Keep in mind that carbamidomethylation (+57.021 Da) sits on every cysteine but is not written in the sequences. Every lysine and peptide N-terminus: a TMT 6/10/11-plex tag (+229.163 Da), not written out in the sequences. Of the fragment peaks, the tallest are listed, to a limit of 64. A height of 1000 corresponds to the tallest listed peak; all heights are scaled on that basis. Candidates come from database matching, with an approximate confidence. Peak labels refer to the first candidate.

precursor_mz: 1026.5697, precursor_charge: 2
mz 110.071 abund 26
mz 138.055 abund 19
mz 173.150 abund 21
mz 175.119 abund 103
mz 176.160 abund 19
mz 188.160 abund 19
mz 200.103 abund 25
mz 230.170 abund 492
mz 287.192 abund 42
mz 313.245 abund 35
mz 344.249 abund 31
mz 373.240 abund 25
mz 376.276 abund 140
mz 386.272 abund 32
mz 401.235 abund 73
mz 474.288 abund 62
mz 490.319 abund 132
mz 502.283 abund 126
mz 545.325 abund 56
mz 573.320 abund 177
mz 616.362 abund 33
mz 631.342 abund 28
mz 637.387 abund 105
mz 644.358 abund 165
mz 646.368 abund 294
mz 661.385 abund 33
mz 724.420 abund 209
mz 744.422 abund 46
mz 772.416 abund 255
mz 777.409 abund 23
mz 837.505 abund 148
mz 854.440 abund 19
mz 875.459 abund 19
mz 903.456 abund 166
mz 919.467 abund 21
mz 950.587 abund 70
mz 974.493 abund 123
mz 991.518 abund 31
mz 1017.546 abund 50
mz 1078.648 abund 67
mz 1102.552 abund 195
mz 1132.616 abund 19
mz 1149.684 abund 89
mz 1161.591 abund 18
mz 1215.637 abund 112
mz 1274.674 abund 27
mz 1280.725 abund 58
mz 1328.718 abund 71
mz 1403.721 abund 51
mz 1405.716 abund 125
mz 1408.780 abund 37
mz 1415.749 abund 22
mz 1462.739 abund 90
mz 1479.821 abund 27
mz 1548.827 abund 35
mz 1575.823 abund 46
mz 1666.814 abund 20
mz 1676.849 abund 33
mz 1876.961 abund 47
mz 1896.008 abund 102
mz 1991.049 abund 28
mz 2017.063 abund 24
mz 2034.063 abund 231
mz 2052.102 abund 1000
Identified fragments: 376.276 (y1 +K), 490.319 (y2 +N), 637.387 (y3 +F), 724.420 (y4 +S), 837.505 (y5 +L), 950.587 (y6 +I), 1078.648 (y7 +Q), 1149.684 (y8 +A), 1280.725 (y9 +M), 1408.780 (y10 +Q), 1479.821 (y11 +A), 287.192 (b1 +G), 401.235 (b2 +N), 502.283 (b3 +T), 573.320 (b4 +A), 644.358 (b5 +A), 772.416 (b6 +Q), 903.456 (b7 +M), 974.493 (b8 +A), 1102.552 (b9 +Q), 1215.637 (b10 +I), 1328.718 (b11 +L), 1415.749 (b12 +S), 1676.849 (b14 +FN), 373.240 (a2), 474.288 (a3), 545.325 (a4), 616.362 (a5), 744.422 (a6), 875.459 (a7), 200.103 (internal AQ), 230.170 (intact tag)
Peptide matches: {"GNTAAQMAQILSFNK": "99%"}
Modified residues: only the fixed ones
Formula: C84[13C]8H152N22[15N]2O26S
Precursor error: +0.4 ppm
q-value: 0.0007
Taxon: Homo sapiens
Observed mass: 2051.125 Da
Order not fixed by the main ion series: none

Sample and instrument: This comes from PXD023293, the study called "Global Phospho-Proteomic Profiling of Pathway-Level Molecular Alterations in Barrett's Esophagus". Species: Homo sapiens. Sample details: material: esophageal biopsy; multiplexed: Barrett's esophagus, paired adjacent normal and non-Barrett's control biopsies. Proteolytic enzyme: trypsin. Spectrometer: Q Exactive HF-X. The software merged each recognised isotope cluster into one peak at charge 1.